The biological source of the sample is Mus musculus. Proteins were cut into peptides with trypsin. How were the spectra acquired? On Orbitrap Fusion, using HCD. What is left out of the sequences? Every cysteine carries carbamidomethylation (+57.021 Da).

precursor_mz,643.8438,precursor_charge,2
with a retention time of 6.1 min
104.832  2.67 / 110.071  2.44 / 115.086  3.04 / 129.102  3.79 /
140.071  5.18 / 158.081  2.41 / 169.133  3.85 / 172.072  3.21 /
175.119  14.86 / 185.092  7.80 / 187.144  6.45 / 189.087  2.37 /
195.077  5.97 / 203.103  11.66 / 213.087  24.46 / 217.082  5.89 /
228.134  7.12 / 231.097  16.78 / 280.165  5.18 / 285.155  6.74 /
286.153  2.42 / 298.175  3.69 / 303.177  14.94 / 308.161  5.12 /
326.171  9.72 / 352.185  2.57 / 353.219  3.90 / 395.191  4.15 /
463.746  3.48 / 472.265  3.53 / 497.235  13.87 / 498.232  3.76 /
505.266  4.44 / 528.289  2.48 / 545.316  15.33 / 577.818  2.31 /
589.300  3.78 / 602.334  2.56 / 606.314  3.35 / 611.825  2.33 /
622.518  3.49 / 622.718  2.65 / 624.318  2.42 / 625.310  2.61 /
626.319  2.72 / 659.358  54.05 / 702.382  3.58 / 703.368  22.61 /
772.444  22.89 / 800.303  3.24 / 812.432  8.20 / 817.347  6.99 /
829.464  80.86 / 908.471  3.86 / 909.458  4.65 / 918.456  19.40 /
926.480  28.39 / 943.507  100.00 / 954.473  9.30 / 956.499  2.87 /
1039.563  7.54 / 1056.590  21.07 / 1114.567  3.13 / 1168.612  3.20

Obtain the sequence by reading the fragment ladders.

Converting the precursor at m/z 643.8438 (2+) to neutral mass gives 1285.673 Da.

The y ions, taken from the C-terminus, build up from water plus a proton (19.018):
y1 175.119: +156.101 = R
y2 303.177: +128.058 = Q
y? 545.316: +242.139 = a gap that could be E + L/I, or K + N
y? 659.358: +114.042 = N
y? 772.444: +113.086 = L/I
y? 829.464: +57.020 = G
y? 943.507: +114.043 = N
y? 1056.590: +113.083 = L/I
Remainder from the last y ion to MH+: 230.09 = a gap that could be E + T, or M + V

These steps get as far as [230.09]LNGLN[242.139]QR, leaving the gaps open. Leu and Ile weigh the same, so both are written L.

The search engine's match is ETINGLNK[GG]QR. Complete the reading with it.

The gap of 230.09 is ET, calculated 230.090.
The gap of 242.139 is K[GG], calculated 242.138.
Peptide mass: 1285.674 Da (calculated).

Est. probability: 99%
Fragment assignments: 172.072: int(NG) | 175.119: y1 | 203.103: a2 | 213.087: b2-H2O | 228.134: int(IN) | 231.097: b2 | 285.155: int(ING) | 286.153: y2-NH3 | 303.177: y2 | 326.171: b3-H2O | 463.746: y7-NH3^2+ | 497.235: b5-H2O | 528.289: y3-NH3 | 545.316: y3 | 659.358: y4 | 772.444: y5 | 812.432: y6-NH3 | 829.464: y6 | 926.480: y7-NH3 | 943.507: y7 | 1039.563: y8-NH3 | 1056.590: y8